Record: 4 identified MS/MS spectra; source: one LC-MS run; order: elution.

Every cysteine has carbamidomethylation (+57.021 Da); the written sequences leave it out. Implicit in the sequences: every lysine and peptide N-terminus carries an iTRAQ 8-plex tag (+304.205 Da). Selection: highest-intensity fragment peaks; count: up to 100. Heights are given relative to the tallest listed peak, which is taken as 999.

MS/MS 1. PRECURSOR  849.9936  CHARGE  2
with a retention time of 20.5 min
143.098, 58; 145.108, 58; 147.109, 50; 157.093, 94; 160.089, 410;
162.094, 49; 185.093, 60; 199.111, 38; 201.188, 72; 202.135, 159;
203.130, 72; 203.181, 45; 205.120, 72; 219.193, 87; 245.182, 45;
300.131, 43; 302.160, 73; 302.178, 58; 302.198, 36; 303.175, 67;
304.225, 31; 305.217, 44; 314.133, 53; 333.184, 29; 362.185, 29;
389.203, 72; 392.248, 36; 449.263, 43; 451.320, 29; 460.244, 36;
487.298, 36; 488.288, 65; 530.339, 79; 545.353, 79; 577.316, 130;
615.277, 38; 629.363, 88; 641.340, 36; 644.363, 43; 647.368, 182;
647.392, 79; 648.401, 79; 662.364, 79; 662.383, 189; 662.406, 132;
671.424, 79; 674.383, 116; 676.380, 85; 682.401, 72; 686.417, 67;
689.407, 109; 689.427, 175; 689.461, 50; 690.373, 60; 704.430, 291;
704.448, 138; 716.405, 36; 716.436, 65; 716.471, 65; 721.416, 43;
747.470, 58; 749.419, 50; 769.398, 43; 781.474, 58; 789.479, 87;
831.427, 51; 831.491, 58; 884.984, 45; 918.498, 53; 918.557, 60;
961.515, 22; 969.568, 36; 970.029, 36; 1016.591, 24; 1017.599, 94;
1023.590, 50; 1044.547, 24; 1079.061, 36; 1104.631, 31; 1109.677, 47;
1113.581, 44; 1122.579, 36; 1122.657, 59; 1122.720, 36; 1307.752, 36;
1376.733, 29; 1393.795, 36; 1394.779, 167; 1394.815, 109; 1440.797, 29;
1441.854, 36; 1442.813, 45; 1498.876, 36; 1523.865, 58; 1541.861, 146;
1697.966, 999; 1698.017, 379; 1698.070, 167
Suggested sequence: SGQVLEVSGSK
Estimated probability: 90%
Other possibilities: none in contention
Formula: C59[13C]14H127N19[15N]2O24 | Protein match: V-type proton ATPase subunit B, brain isoform (Atp6v1b2, P62814) | Organism: Mus musculus
Interpreted peaks: 451.320 is y1 | 682.401 is y4 | 781.474 is y5 | 1023.590 is y7 | 1122.657 is y8 | 1307.752 is y10 | 392.248 is b1 | 449.263 is b2 | 577.316 is b3 | 676.380 is b4 | 789.479 is b5 | 1017.599 is b7 | 1104.631 is b8 | 648.401 is a4

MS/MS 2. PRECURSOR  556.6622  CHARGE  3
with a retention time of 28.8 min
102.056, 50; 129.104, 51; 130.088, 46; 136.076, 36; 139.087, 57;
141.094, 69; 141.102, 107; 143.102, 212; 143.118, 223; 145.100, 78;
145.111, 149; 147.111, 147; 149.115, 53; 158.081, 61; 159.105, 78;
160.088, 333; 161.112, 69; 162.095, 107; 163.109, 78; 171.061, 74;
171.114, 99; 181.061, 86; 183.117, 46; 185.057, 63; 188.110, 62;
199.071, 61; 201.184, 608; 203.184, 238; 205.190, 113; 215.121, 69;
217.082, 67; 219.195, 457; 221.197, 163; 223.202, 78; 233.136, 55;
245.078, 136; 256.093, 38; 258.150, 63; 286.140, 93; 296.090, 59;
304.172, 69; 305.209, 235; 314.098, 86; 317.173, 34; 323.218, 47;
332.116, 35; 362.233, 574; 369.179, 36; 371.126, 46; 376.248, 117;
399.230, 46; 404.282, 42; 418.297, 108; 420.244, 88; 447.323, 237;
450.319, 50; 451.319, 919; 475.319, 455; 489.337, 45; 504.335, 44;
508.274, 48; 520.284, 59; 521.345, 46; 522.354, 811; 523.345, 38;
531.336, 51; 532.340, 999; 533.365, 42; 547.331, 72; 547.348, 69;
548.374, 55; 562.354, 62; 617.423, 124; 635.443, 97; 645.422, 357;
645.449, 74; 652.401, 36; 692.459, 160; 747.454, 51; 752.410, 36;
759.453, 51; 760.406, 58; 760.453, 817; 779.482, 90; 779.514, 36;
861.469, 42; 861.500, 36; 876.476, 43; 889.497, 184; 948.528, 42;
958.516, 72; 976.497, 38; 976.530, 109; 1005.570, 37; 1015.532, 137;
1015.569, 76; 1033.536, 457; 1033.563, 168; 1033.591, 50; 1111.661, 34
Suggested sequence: GLGLDESGLAK
Estimated probability: 99%
Other possibilities: none in contention
Formula: C59[13C]14H126N18[15N]2O23 | Protein match: RuvB-like 1 (Ruvbl1, P60122) | Organism: Mus musculus
Interpreted peaks: 451.319 is y1 | 522.354 is y2 | 635.443 is y3 | 692.459 is y4 | 779.482 is y5 | 362.233 is b1 | 475.319 is b2 | 532.340 is b3 | 645.422 is b4 | 760.453 is b5 | 889.497 is b6 | 976.530 is b7 | 1033.536 is b8 | 1005.570 is y7-H2O | 958.516 is b7-H2O | 1015.532 is b8-H2O | 447.323 is a2 | 504.335 is a3 | 861.500 is a6 | 948.528 is a7 | 143.118 is internal-LG-CO | 171.114 is internal-LG | 199.071 is internal-ES-H2O | 217.082 is internal-ES | 245.078 is internal-DE | 286.140 is internal-GLD | 102.056 is Imm-E

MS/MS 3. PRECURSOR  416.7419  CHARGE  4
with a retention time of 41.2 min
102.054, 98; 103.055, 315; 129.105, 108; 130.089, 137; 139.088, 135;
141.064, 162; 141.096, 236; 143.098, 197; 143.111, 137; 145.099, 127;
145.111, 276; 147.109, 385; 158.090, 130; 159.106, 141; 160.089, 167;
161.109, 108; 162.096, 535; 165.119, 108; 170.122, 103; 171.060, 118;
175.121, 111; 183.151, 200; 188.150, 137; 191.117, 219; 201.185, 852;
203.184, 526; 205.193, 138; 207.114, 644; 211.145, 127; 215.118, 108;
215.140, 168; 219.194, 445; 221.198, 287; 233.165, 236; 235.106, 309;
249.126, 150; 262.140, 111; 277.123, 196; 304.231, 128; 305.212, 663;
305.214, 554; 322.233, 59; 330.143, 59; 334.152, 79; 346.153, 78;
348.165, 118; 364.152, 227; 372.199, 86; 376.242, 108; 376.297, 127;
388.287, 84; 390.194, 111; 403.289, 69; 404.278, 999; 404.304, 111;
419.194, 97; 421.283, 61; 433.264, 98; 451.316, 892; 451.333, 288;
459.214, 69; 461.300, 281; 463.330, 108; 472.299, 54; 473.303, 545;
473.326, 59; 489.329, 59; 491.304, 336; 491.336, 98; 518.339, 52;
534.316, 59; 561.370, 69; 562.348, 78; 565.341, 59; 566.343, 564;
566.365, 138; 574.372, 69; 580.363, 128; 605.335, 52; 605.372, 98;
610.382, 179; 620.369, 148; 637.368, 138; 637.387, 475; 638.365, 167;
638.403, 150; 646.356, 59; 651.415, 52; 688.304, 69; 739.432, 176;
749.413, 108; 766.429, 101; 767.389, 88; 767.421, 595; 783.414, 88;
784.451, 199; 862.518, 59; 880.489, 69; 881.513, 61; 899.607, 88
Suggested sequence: VSFELFADK
Estimated probability: 99%
Other possibilities: none in contention
Formula: C64[13C]14H122N16[15N]2O21 | Protein match: Peptidyl-prolyl cis-trans isomerase A (Ppia, P17742) | Organism: Mus musculus
Interpreted peaks: 451.316 is y1 | 566.343 is y2 | 637.387 is y3 | 784.451 is y4 | 404.278 is b1 | 491.304 is b2 | 767.421 is b4 | 766.429 is y4-H2O | 473.303 is b2-H2O | 620.369 is b3-H2O | 749.413 is b4-H2O | 610.382 is a3 | 364.152 is internal-SFE | 102.054 is Imm-E | 305.212 is tag ion

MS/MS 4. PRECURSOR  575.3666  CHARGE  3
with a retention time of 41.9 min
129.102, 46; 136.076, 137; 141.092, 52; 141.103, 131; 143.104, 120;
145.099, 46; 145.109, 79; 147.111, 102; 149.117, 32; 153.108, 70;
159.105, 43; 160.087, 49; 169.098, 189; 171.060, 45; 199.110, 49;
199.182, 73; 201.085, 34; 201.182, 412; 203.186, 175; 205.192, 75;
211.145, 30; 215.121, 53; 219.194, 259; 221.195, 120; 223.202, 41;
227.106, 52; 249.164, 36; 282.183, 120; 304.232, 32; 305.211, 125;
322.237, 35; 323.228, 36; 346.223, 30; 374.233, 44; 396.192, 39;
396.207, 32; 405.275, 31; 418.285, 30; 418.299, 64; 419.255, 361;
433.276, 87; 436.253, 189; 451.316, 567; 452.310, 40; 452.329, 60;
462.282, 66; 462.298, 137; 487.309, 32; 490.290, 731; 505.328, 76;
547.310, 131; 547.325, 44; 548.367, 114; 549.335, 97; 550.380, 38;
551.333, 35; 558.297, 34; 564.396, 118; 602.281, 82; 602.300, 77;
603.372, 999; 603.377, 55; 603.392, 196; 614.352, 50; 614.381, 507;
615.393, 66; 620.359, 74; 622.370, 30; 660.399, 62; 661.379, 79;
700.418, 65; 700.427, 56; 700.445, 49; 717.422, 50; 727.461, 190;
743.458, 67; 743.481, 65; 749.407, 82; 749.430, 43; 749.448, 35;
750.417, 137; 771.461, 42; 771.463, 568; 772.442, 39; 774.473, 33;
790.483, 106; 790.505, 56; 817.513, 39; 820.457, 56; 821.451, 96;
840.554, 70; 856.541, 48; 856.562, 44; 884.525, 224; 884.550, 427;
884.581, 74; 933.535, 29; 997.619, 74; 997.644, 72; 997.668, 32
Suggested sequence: NALPALLIYK
Estimated probability: 99%
Other possibilities: none in contention
Formula: C68[13C]14H138N18[15N]2O19 | Protein match: Phosducin-like protein (Pdcl, Q9DBX2) | Organism: Mus musculus
Interpreted peaks: 451.316 is y1 | 614.381 is y2 | 727.461 is y3 | 840.554 is y4 | 419.255 is b1 | 490.290 is b2 | 603.377 is b3 | 700.427 is b4 | 771.463 is b5 | 884.550 is b6 | 997.644 is b7 | 462.298 is a2 | 282.183 is internal-ALP | 136.076 is Imm-Y | 305.211 is tag ion

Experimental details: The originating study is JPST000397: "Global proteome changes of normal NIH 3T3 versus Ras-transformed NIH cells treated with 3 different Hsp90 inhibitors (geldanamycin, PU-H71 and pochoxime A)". The sample was obtained from Mus musculus. Sample conditions: material: cultured fibroblast cells; time: 24 h treatment; medium: DMEM with 10% fetal bovine serum; mixed in run: normal NIH-3T3 and Ras-transformed NIH-3T3 cells treated with vehicle (DMSO), geldanamycin, PU-H71 or pochoxime A. Proteolysis was carried out with trypsin. Measured on TripleTOF 5600.